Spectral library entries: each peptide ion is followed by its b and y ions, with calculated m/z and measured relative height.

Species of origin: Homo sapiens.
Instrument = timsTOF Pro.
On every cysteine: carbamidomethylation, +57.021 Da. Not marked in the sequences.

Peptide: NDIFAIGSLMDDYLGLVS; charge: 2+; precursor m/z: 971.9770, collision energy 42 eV
230.077	70	b2
343.161	81	b3
488.308	67	y5
490.230	86	b4
561.267	100	b5
651.371	83	y6
674.351	85	b6
818.404	98	b8
1012.466	85	y9
1062.529	56	b10

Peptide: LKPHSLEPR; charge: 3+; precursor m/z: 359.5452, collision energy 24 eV
272.172	47	y2
369.698	87	y6++
401.214	28	y3
418.225	59	y7++
482.272	61	y8++
514.298	66	y4
563.330	34	b5
601.330	100	y5
676.414	58	b6
738.389	65	y6
835.442	42	y7

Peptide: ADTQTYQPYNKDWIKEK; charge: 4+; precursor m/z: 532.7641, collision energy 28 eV
288.119	19	b3
404.250	61	y3
517.225	62	b5
517.334	62	y4
612.325	65	y9++
660.851	100	y10++
703.414	38	y5
724.880	44	y11++
818.441	53	y6
856.936	93	y13++
946.536	76	y7
1060.579	42	y8
1223.642	22	y9

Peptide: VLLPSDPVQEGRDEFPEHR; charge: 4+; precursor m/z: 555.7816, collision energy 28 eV
213.160	55	b2
312.178	69	y2
441.220	38	y3
538.273	40	y4
571.771	48	y9++
636.292	44	y10++
700.321	100	y11++
798.382	83	y13++
814.384	32	y6
899.411	37	y15++
947.938	54	y16++

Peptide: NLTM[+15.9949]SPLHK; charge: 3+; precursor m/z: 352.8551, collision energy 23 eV
284.172	87	y2
397.256	96	y3
494.309	100	y4
581.341	70	y5
728.376	88	y6

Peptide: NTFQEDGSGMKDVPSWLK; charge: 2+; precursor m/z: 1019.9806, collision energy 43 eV
260.197	100	y2
446.276	90	y3
533.308	35	y4
620.267	56	b5
630.361	50	y5
729.429	50	y6
735.294	36	b6
1247.645	78	y11
1310.532	9	b12
1409.600	45	b13